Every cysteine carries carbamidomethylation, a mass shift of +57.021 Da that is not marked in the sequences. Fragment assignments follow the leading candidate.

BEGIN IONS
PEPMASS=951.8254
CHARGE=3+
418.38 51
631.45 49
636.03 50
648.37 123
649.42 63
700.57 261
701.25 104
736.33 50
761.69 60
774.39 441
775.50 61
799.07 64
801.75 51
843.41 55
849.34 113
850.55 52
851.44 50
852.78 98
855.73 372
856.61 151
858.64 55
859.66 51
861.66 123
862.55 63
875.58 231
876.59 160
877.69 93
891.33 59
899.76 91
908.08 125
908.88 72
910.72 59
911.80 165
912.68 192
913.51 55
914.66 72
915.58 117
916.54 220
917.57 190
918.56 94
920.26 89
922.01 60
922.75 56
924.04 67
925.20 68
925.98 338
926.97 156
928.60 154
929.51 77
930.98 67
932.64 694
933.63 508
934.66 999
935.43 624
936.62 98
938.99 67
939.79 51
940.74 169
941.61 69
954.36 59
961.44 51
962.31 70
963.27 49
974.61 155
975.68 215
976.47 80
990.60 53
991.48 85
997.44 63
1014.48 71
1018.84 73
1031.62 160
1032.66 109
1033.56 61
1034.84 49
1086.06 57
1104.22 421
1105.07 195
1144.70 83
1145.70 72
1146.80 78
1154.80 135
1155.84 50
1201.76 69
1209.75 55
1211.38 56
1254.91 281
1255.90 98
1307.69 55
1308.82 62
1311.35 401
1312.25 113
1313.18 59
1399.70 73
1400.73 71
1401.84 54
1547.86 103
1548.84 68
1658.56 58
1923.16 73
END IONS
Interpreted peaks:
  932.64 y9
  933.63 y9 iso1
  855.73 b15++
  700.57 b13++
  875.58 y8
  940.74 y17++
  876.59 y8 iso1
  1031.62 y10
  974.61 b9
  861.66 b8
  648.37 y6
  915.58 y9-NH3
  1032.66 y10 iso1
  1144.70 y11
  1399.70 b13
  914.66 y9-H2O
  1145.70 y11 iso1
  1400.73 b13 iso1
  649.42 y6 iso1
  862.55 b8 iso1
  761.69 y7
  843.41 b8-H2O
  1307.69 y12
  858.64 y8-NH3
  1209.75 b22-H2O++
  418.38 y4
First choice: IFAGELDDLPEQAFYLVGNITEAISK - strong, 90%
Mods: none | Chemical formula: C131H201N29O42 | Theoretical neutral mass: 2852.4484 Da | Precursor mass error: +2.1 ppm | Intensity explained: 30% | Cleavages seen: 11 of 25 | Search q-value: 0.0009 | Protein: ATP synthase subunit beta, chloroplastic (atpB, P06541) | Protein's organism: Chlamydomonas reinhardtii | Residues the ladder does not order: I1-D8, P10-A13, T21-E22, A23-K26

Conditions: Species sampled: Chlamydomonas reinhardtii. Co-fractionation mass spectrometry (CF-MS) of Chlamydomonas reinhardtii native protein extracts, used to find conserved plant protein complexes. Whole-organism extract of strain UTEX 90 was separated by size exclusion and by ion exchange chromatography. An attempted nuclear extract of the cell-wall-less strain UTEX 2337 was separated by size exclusion. Each fraction was analysed by LC-MS/MS. The sample: run type: fraction series; strain: UTEX 2337 (cell wall-less); material: whole cells; extract: nuclear extract (CelLytic PN kit); method: size exclusion fractionation (BioSep-SEC-s4000), Orbitrap Fusion; fraction: 27. The proteins were cleaved with trypsin. MS2 resolution: low (0.5 m/z tolerance).